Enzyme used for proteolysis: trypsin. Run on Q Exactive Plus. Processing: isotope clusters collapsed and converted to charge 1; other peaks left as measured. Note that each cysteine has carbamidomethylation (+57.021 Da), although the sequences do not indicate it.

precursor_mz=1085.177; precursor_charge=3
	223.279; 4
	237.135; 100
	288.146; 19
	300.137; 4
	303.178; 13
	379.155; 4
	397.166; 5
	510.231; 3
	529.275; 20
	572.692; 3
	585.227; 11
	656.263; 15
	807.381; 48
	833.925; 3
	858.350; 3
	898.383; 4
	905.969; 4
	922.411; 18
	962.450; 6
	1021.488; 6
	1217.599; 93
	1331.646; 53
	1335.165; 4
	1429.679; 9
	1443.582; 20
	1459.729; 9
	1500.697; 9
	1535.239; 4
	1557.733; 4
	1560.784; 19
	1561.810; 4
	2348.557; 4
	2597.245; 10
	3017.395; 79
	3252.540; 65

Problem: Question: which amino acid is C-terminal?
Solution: Arginine, symbol R.

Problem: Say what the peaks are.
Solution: 237.14 b2, 1217.60 y10, 3017.40 y27, 1331.65 y11, 807.38 y6, 1443.58 b14, 529.28 y4, 1560.78 y13, 922.41 y7, 656.26 b6, 303.18 y2, 585.23 b5, 1459.73 y12, 1500.70 y27-NH3^2, 1021.49 y8, 397.17 b3, 379.16 b3-H2O, 1335.17 y24^2, 905.97 y15^2

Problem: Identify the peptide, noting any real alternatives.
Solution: HVCGMAGANSTELDLHTKNPVVDFMPEQR
How sure: confident

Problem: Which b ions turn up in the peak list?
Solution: b2, b3, b5, b6 and b14.

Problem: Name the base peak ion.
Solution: The peak at m/z 237.135 is assigned to b2, which represents the first 2 residues (HV), charge 1+.

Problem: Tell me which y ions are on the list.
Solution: y2, y4, y6, y7, y8, y10, y11, y12, y13, y15, y24 and y27.

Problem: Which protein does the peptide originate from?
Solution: CTP synthase (pyrG, A0A060HNG8), residues 405 to 433.